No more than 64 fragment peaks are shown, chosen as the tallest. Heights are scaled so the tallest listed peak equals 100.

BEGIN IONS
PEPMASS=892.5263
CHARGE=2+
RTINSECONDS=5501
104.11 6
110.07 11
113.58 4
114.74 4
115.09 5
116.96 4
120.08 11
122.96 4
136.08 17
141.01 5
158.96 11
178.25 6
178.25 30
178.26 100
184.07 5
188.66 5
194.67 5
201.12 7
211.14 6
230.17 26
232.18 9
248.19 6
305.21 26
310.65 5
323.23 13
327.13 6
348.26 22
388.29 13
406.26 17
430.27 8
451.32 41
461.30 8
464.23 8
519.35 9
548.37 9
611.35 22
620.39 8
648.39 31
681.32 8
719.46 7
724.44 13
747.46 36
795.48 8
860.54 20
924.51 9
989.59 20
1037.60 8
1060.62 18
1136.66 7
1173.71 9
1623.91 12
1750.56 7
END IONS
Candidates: {"[+304.2071]-TLEVLEALC[+57.0215]K[+304.2071]": "99%"}
Modifications: a TMTpro tag on the N-terminus, carbamidomethylation on C9 and a TMTpro tag on K10; Elemental formula: C67[13C]14H140N14[15N]4O23S; Theoretical neutral mass: 1783.0411 Da; Precursor error: -1.7 ppm; Intensity explained: 42%; Cleavages seen: 9 of 9; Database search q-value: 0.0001; Protein's organism: Mus musculus
Peak labels: cleaved tag at 305.21 | b1 at 406.26 | y1 at 451.32 | b2 at 519.35 | y2 at 611.35 | a3 at 620.39 | b3 at 648.39 | y3 at 724.44 | b4 at 747.46 | y4 at 795.48 | b5 at 860.54 | y5 at 924.51 | b6 at 989.59 | y6 at 1037.60 | b7 at 1060.62 | y7 at 1136.66 | b8 at 1173.71

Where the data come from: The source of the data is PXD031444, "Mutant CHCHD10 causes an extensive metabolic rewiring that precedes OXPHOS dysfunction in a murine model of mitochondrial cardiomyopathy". This one is from Mus musculus. Conditions of this sample: material: heart. The protein sample was treated with trypsin for digestion. The fragmentation method was HCD, and the measurements were made on Orbitrap Fusion Lumos.